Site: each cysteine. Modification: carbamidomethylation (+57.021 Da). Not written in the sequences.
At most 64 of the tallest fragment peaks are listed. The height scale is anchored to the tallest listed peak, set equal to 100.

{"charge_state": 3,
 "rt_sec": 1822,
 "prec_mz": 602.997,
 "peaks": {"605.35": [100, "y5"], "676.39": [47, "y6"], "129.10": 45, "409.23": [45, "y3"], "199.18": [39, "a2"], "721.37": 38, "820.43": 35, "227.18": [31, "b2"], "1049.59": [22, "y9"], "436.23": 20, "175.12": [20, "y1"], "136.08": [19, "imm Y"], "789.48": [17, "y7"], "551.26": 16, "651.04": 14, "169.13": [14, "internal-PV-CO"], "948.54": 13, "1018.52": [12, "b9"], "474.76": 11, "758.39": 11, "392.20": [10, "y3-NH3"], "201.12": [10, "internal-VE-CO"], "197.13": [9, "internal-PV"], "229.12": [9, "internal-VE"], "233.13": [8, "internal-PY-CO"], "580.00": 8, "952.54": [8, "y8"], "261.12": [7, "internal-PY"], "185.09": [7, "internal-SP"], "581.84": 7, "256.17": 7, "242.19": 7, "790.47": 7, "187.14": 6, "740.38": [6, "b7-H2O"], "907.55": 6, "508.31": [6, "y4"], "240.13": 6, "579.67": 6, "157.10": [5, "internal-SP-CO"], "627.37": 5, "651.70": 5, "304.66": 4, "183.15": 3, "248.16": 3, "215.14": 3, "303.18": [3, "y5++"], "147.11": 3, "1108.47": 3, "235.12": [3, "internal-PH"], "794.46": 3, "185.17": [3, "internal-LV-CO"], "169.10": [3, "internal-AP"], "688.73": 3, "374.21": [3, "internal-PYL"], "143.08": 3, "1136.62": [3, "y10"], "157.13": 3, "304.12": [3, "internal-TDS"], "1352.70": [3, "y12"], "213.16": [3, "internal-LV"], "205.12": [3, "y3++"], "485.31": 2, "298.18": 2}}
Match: LLVETDSPYLAPVPHR
P(correct): 99%
Could also be: nothing close
Mods: none | Formula: C83H131N21O24 | Theoretical neutral mass: 1805.9676 Da | Explained intensity: 61% | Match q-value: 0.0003 | Stretches of unproven order: V3-E4, T5-D6, P14-H15

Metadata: The digestion used trypsin. Data were collected with HCD fragmentation on Q Exactive.